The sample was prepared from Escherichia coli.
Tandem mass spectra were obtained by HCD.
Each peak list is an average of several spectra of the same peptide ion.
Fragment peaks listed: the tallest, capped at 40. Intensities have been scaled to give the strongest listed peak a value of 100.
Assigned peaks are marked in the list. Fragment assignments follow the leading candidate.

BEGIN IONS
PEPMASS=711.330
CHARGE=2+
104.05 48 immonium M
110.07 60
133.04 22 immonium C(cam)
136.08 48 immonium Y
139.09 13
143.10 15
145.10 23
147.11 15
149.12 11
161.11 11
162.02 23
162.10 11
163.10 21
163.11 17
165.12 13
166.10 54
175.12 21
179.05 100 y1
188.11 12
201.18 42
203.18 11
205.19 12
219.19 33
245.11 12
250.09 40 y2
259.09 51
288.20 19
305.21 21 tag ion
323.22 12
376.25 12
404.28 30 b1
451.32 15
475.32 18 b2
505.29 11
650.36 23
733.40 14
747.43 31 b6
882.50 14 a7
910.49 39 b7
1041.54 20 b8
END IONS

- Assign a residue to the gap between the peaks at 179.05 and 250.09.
  Taking the difference yields 71.04, in agreement with alanine (A), residue mass 71.04.

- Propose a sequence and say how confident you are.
  [+304.2054]-VAASGGYMMAC[+57.0215] - very high